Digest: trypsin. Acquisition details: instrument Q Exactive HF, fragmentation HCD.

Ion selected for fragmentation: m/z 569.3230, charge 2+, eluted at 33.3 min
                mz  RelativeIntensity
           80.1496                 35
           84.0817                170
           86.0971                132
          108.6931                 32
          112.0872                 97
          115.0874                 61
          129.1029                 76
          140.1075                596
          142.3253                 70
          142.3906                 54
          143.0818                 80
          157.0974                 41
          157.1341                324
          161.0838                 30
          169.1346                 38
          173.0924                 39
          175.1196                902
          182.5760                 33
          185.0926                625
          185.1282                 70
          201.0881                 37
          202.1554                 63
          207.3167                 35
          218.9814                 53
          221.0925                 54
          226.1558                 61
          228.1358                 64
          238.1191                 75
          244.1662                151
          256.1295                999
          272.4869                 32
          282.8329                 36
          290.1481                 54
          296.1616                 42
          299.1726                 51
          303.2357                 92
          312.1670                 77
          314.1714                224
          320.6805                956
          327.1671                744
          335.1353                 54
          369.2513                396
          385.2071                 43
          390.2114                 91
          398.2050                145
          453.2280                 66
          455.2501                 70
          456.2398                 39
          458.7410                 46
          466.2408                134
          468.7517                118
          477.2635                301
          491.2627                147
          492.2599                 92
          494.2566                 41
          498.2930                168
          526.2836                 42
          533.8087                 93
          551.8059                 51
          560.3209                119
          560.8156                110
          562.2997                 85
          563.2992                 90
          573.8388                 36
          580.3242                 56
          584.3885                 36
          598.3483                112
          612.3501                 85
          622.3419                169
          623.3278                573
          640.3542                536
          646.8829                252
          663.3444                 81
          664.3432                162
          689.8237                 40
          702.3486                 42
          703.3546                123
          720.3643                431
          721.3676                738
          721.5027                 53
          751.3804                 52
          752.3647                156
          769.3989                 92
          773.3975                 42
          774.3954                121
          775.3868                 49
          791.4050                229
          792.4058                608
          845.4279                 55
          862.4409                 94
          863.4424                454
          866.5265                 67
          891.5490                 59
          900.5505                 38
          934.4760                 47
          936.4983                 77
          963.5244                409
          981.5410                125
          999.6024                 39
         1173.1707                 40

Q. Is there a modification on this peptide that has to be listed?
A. Yes - propionylation on K3.

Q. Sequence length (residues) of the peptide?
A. The peptide has 9 residues.

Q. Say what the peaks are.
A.
320.6805 → y5++
175.1196 → y1+
623.3278 → y5-NH3+
640.3542 → y5+
963.5244 → b8+
369.2513 → b3+
157.1341 → a2+
477.2635 → y7++
622.3419 → y5-H2O+
498.2930 → b4+
752.3647 → y6-NH3+
466.2408 → internal PPRD
86.0971 → immonium L/I
560.3209 → p-H2O++
468.7517 → y7-NH3++
560.8156 → p-NH3++
112.0872 → immonium R-NH3
533.8087 → y8++
769.3989 → y6+
312.1670 → y5-NH3++
936.4983 → y7-NH3+
185.1282 → b2+
290.1481 → y2+
751.3804 → y6-H2O+
385.2071 → y6++

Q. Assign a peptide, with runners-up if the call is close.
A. ALK[Propionyl]EPPRDR, probability 90%

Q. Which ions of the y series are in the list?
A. y1, y2, y5, y6, y7 and y8.